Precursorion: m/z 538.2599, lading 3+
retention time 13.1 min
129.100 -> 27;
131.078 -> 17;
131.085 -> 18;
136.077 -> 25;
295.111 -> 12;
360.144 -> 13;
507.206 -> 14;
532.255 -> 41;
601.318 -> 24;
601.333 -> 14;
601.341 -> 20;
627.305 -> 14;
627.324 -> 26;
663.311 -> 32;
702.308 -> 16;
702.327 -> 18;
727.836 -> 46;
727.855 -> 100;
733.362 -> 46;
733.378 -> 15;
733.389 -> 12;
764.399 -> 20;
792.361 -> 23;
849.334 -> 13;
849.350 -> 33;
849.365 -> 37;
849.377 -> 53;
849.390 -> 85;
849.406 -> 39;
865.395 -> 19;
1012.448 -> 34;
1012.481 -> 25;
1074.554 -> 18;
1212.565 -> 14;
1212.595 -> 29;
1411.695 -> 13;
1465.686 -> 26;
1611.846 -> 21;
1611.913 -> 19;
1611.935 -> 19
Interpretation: GTGGKSIYGERFPDE (almost certain)
Monoisotopic mass: 1611.7529 Da; Matched intensity: 46%; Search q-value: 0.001; Source protein: Peptidyl-prolyl cis-trans isomerase B (PPIB, P23284); Neutral mass: 1611.758 Da
Assigned peaks:
ion	m/z
a(2)	131.078
imm Y	136.077
y(3)	360.144
y(4)	507.206
prec-H2O^3	532.255
b(7)	601.333
b(12)^2	627.324
y(5)	663.311
y(13)^2	727.855
b(14)^2	733.362
b(8)	764.399
y(6)	792.361
y(7)	849.377
y(8)	1012.448
y(10)	1212.565
b(14)	1465.686

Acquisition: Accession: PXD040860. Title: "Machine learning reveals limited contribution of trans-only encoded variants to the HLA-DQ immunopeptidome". The sample originates from Homo sapiens. The sample: run type: fraction series; strain: IHW09093; material: HLA-homozygous B lymphoblastoid cells; medium: RPMI with 15% fetal bovine serum and sodium pyruvate; extract: HLA-DQ-bound peptides (SPVL3 antibody affinity eluate); fraction: RP-HPLC fraction 19. The peptides were not produced by a protease digestion step. Measured on TripleTOF 5600.